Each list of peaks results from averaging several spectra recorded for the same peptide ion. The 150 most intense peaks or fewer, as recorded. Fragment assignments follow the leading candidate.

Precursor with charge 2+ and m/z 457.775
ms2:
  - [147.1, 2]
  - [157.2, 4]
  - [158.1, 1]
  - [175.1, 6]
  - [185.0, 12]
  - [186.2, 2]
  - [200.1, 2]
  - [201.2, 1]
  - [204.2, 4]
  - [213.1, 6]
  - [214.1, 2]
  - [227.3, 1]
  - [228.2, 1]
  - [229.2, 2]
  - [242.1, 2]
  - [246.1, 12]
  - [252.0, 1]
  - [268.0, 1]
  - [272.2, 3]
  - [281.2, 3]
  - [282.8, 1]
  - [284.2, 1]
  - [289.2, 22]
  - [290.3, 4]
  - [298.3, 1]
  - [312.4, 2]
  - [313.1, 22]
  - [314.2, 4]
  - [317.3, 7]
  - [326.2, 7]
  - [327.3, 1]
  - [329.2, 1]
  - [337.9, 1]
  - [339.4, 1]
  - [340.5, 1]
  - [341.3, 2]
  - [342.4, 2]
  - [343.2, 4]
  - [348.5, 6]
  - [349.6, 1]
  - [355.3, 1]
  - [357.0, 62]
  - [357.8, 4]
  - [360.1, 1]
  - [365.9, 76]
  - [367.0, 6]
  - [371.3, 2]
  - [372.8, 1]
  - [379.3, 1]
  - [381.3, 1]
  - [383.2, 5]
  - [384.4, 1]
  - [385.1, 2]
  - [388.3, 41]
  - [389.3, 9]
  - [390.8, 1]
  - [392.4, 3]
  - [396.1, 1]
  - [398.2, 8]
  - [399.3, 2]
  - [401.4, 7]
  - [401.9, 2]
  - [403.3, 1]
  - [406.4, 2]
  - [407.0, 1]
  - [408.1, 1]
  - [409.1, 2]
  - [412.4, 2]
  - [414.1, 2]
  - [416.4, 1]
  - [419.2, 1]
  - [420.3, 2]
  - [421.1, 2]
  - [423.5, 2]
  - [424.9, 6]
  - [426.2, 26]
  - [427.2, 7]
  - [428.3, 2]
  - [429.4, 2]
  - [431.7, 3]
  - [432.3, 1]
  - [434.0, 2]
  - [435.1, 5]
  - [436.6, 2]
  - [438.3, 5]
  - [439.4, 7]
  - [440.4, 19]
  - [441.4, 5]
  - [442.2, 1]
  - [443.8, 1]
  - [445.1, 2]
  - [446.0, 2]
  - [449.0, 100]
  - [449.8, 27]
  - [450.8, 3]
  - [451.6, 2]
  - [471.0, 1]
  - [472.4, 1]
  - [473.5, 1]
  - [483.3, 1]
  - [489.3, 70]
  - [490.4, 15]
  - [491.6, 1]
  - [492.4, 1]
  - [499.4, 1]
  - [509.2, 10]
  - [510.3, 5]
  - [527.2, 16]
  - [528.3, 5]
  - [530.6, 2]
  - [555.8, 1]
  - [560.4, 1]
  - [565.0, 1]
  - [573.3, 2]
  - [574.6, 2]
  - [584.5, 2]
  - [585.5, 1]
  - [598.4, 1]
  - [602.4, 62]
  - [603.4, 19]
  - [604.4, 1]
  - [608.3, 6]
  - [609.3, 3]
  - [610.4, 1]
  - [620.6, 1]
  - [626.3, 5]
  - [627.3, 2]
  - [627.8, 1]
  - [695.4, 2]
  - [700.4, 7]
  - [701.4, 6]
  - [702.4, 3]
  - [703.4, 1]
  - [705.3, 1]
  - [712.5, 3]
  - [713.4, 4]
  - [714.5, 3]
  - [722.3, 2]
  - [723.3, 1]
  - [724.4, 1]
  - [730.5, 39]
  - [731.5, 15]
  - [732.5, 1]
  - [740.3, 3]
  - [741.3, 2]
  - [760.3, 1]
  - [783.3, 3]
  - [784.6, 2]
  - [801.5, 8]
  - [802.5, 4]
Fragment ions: 175.1 is y1, 272.2 is y2-17, 289.2 is y2, 313.1 is b3, 365.9 is y6^2, 388.3 is y3, 389.3 is y3 13C, 426.2 is b4, 427.2 is b4 13C, 449.0 is prec-18^2, 489.3 is y4, 490.4 is y4 13C, 527.2 is b5, 528.3 is b5 13C, 602.4 is y5, 603.4 is y5 13C, 713.4 is y6-17, 730.5 is y6, 731.5 is y6 13C, 801.5 is y7, 802.5 is y7 13C
Hits: {"IAQLTVNR": 0.99}
Mods: none
Protein: Multidrug efflux pump subunit AcrA (acrA, P0AE06)
Position in protein: 121-128
Organism: Escherichia coli

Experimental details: Material from Escherichia coli was analysed. Spectra were acquired by CID fragmentation. Fragment tolerance: 0.5 m/z.